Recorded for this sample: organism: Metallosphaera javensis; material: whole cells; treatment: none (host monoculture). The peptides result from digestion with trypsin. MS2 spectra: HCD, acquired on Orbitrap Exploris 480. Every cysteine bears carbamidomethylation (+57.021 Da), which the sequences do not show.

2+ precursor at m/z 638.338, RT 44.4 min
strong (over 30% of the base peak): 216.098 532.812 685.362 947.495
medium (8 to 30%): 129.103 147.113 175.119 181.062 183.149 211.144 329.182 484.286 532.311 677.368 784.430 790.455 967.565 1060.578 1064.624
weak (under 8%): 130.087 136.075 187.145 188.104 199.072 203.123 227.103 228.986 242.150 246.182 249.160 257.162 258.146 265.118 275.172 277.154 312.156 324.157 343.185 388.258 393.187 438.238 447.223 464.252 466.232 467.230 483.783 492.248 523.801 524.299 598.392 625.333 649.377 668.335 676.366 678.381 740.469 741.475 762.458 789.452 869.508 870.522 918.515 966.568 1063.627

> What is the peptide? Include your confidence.
SQLYVPGINER
Confidence: near certain, 99%

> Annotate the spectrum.
| m/z | ion |
|---|---|
| 685.362 | y6 |
| 216.098 | b2 |
| 947.495 | y8 |
| 329.182 | b3 |
| 1060.578 | y9 |
| 784.430 | y7 |
| 175.119 | y1 |
| 668.335 | y6-NH3 |
| 277.154 | int. LY |
| 136.075 | Y immonium |
| 492.248 | b4 |
| 199.072 | b2-NH3 |
| 249.160 | int. LY-CO |
| 464.252 | a4 |
| 312.156 | b3-NH3 |
| 343.185 | y6^2+ |
| 242.150 | int. QL |
| 188.104 | a2 |

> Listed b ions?
b2, b3 and b4.

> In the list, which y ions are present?
y1, y6, y7, y8 and y9.

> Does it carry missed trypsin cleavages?
Zero missed sites.